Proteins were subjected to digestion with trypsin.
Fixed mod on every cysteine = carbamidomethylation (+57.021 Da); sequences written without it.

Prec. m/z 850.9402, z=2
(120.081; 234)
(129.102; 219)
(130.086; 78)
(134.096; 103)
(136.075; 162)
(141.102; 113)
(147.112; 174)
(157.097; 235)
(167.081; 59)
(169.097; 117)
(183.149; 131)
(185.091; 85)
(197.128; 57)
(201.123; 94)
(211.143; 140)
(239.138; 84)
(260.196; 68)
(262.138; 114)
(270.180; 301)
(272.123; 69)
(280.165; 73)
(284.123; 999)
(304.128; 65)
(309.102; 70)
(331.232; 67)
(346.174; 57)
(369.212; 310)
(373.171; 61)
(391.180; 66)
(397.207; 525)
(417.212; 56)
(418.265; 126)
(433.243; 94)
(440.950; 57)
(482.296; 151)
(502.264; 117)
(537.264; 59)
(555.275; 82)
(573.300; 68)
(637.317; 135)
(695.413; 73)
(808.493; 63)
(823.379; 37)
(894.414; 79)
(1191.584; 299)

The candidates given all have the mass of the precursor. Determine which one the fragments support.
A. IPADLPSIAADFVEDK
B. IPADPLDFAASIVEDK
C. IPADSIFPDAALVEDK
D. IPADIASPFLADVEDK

It is A, IPADLPSIAADFVEDK.

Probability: 99%
Peaks accounted for: imm F (120.08), y1-H2O (129.10), y1-NH3 (130.09), y1 (147.11), a2 (183.15), b2 (211.14), y2 (262.14), PAD internal (284.12), a4 (369.21), y3-H2O (373.17), y3 (391.18), b4 (397.21), PSIAAD internal (555.28), y5 (637.32), y7 (823.38), y8 (894.41), y11 (1191.58)